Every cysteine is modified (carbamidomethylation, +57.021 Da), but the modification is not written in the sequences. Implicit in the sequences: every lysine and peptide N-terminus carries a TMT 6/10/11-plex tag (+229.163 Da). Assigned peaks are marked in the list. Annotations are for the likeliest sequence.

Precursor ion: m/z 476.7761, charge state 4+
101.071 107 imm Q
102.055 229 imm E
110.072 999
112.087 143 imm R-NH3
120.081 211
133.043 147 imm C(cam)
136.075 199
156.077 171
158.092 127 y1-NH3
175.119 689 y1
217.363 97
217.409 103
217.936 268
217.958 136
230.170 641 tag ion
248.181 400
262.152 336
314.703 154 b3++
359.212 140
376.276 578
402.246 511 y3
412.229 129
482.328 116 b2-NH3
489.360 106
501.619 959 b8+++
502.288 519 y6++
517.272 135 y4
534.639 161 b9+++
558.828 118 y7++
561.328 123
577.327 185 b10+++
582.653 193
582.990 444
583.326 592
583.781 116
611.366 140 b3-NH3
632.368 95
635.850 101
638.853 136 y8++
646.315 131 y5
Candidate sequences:
#1 RLECLKEDVQR: 99%
Formula: C75[13C]8H144N22[15N]2O24S
Calculated monoisotopic mass: 1903.0715 Da
Matched intensity: 49%
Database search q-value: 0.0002
Protein: Cell division cycle 5-like protein (Cdc5l, O08837)
Protein positions: 766-776
Protein's organism: Rattus norvegicus

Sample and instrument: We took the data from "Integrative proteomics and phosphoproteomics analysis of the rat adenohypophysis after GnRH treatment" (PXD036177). The material is from Rattus norvegicus. Proteolysis was carried out with trypsin. Which instrument and fragmentation? Q Exactive HF and HCD.